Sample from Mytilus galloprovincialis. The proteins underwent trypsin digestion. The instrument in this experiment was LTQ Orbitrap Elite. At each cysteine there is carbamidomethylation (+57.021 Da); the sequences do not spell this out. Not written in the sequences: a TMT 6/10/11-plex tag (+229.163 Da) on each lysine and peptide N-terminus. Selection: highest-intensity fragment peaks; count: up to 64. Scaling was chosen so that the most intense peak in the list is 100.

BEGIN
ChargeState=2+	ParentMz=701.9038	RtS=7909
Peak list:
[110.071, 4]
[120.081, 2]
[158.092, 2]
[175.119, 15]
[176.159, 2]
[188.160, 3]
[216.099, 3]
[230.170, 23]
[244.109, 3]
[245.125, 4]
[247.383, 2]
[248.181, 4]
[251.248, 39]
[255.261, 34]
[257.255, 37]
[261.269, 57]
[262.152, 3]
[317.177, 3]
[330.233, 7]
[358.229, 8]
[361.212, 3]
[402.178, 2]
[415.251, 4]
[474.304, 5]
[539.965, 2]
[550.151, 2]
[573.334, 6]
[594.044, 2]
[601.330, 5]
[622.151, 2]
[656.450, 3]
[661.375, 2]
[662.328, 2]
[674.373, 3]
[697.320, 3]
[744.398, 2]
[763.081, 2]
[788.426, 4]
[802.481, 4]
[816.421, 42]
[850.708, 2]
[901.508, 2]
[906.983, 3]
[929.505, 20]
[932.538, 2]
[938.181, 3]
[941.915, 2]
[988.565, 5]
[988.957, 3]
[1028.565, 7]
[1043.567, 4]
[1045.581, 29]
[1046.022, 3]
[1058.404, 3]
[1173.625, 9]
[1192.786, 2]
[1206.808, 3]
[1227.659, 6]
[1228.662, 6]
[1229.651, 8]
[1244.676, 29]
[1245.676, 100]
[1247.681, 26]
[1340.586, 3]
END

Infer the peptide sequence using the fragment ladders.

With m/z 701.9038 and charge 2+, the precursor has a neutral mass of 1401.793 Da.

y ions read from the C-terminal end; the starting point is water plus a proton (19.018):
y1 175.119: +156.101 = R
y2 262.152: +87.033 = S
y4 474.304: +212.152 = possibly L/I + V
y ion 802.481: +328.177 = an unassigned stretch
y ion 988.565: +186.084 = W
y ion 1045.581: +57.016 = G
Subtract the last y ion from the whole peptide (MH+): 357.22 = Q with the terminal +229.16

b series, read from the N-terminus, starting from a proton (1.007):
b1 358.229: +357.222 = Q with the terminal +229.16
b2 415.251: +57.022 = G
b3 601.330: +186.079 = W
b5 816.421: +215.091 = possibly N + T, or Q + S
b6 929.505: +113.084 = L/I
b7 1028.565: +99.060 = V
From the final b ion to the whole peptide (MH+ minus water): 356.22 = an unassigned stretch

b 1028.565 plus y 262.152 differs from the neutral mass plus two protons by 113.09 = L/I

Sequence with mass gaps: QGW<gap 215.091>LVLSR. Mass does not tell L from I, so L stands for either.

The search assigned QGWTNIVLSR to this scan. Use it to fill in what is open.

Gap 215.091 -> TN (215.091)
Calculated mass 1401.793 Da; observed 1401.793 Da.

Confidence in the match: 99%
Assignments: b5 (816.421) | y9 (1045.581) | tag ion (230.170) | b6 (929.505) | y1 (175.119) | b1 (358.229) | b7 (1028.565) | a1 (330.233) | a3 (573.334) | y8 (988.565) | b3 (601.330) | y4 (474.304) | y2-NH3 (245.125) | y7 (802.481) | a5 (788.426) | b2 (415.251) | y2 (262.152) | y1-NH3 (158.092) | a6 (901.508) | int. WTN (402.178)